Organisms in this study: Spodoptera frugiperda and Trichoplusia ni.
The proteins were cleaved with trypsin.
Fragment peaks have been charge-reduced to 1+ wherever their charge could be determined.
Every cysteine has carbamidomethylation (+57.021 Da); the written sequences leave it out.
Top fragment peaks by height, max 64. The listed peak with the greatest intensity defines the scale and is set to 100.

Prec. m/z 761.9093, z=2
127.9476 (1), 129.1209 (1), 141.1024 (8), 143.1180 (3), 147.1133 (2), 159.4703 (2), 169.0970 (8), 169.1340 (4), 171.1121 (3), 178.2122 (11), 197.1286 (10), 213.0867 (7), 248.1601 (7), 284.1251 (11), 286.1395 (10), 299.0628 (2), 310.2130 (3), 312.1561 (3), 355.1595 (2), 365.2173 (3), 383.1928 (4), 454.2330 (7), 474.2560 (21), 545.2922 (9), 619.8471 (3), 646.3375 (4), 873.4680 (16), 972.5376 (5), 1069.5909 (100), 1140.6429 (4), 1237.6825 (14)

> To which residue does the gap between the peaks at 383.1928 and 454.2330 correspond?
A residue mass of 71.0371, that of alanine (A), matches the observed gap of 71.0402.

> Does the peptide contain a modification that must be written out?
The answer is no.

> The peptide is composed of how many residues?
The peptide has 15 residues.

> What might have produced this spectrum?
VADPAPVINTAPETK
ID confidence: secure
Close rivals: n/a

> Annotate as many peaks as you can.
int PA-CO = 141.1024, a2 = 143.1180, y1 = 147.1133, int PA = 169.0970, int PV-CO = 169.1340, b2 = 171.1121, int PV = 197.1286, int DP = 213.0867, y2 = 248.1601, int ADP = 284.1251, b3 = 286.1395, int PVI = 310.2130, int ADPA = 355.1595, int PAPV = 365.2173, b4 = 383.1928, b5 = 454.2330, y4 = 474.2560, y5 = 545.2922, y6 = 646.3375, y8 = 873.4680, y9 = 972.5376, y10 = 1069.5909, y12 = 1237.6825

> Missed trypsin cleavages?
The peptide contains none.

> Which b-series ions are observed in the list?
b2, b3, b4 and b5.

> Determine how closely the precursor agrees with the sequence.
Referenced to the computed m/z of 761.9092, the error is +0.1 ppm.